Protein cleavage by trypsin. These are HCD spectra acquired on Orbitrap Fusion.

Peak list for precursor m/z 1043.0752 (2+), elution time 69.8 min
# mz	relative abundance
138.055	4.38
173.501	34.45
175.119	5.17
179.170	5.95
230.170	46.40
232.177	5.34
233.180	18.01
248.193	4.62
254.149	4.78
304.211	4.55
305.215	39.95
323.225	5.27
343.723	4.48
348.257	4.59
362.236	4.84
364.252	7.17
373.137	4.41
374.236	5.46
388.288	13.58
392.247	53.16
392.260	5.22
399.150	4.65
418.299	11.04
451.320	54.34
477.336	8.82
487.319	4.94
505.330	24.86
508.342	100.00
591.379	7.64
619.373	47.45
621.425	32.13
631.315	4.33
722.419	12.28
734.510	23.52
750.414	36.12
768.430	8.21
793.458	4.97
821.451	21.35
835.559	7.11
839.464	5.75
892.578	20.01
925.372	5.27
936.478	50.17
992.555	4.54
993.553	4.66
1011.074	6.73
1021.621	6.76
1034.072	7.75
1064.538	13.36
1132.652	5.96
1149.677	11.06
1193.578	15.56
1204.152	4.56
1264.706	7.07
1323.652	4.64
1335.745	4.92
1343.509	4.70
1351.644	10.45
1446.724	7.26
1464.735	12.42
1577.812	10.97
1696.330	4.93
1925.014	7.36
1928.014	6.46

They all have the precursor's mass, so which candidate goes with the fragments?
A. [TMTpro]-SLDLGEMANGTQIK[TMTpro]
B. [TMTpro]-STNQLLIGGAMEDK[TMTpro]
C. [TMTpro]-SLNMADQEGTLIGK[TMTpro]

Result: C, [TMTpro]-SLNMADQEGTLIGK[TMTpro]. Match counts for b and y ions: 3 for A, 2 for B and 21 for C.

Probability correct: 99%
Annotation: whole tag = 305.215 | a1 = 364.252 | int. DQE = 373.137 | b1 = 392.247 | y1 = 451.320 | a2 = 477.336 | b2-H2O = 487.319 | b2 = 505.330 | y2 = 508.342 | a3 = 591.379 | b3 = 619.373 | y3 = 621.425 | a4 = 722.419 | y4 = 734.510 | b4 = 750.414 | a5 = 793.458 | b5 = 821.451 | y5 = 835.559 | y6 = 892.578 | b6 = 936.478 | y7 = 1021.621 | parent-H2O 2+ = 1034.072 | b7 = 1064.538 | y8-NH3 = 1132.652 | y8 = 1149.677 | b8 = 1193.578 | y9 = 1264.706 | a10 = 1323.652 | y10 = 1335.745 | b10 = 1351.644 | b11-H2O = 1446.724 | b11 = 1464.735 | b12 = 1577.812